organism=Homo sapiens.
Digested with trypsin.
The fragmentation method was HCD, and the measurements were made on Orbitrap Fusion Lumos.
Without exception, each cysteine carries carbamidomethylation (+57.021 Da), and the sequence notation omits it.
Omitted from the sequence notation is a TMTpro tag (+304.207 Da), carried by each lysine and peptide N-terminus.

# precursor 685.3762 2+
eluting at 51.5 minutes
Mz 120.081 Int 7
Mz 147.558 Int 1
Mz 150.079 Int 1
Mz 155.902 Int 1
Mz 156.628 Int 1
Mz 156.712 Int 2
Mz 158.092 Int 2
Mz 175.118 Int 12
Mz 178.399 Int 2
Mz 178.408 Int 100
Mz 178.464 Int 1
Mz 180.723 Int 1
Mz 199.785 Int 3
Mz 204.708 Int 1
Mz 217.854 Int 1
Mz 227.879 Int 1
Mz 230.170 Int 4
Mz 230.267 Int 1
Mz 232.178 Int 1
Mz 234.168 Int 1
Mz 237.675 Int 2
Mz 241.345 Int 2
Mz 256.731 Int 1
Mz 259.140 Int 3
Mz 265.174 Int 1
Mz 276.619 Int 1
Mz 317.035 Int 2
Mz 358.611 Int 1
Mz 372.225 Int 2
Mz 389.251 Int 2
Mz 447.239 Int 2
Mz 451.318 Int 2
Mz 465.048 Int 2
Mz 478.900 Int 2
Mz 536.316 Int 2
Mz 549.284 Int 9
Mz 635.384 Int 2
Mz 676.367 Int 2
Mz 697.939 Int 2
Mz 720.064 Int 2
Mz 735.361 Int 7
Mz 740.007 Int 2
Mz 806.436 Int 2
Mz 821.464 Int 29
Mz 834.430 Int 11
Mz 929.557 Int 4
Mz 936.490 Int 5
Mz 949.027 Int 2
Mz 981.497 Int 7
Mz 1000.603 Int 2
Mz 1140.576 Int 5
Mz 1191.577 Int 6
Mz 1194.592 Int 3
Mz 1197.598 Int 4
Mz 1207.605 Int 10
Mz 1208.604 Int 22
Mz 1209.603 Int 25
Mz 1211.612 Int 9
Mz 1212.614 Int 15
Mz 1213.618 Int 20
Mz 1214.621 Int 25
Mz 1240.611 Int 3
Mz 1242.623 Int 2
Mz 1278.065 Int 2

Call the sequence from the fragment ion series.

The precursor ion at m/z 685.3762 carries charge 2+, so its neutral mass is 1368.738 Da.

For the y series, read from the C-terminus and start from water plus a proton (19.018):
y1 175.118: +156.100 = R
y3 389.251: +214.133 = perhaps L/I + T (order unknown)
y4 536.316: +147.065 = F
y5 635.384: +99.068 = V
y6 821.464: +186.080 = W
y7 936.490: +115.026 = D
Step from the final y ion to the whole peptide (MH+): 433.26 = E with the terminal +304.21

Beginning at a proton (1.007), read the b ions from the N-terminus:
b2 549.284: +548.277 = perhaps D + E, or M(+15.99) + P, after taking off the terminal +304.21 (order unknown)
b3 735.361: +186.077 = W
b4 834.430: +99.069 = V
b5 981.497: +147.067 = F
Mass difference, last b ion to MH+ minus H2O: 370.24 = residues not identified by this step

From these steps alone: EDWVF<gap 214.133>R.

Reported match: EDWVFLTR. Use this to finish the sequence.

214.133 = LT (calculated 214.132)
Calculated mass 1368.736 Da; observed 1368.738 Da.

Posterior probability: 99%
What each peak is:
120.081 imm. F
158.092 y(1)-NH3+
175.118 y(1)+
259.140 y(2)-NH3+
372.225 y(3)-NH3+
389.251 y(3)+
536.316 y(4)+
549.284 b(2)+
635.384 y(5)+
676.367 precursor-H2O++
735.361 b(3)+
806.436 a(4)+
821.464 y(6)+
834.430 b(4)+
936.490 y(7)+
981.497 b(5)+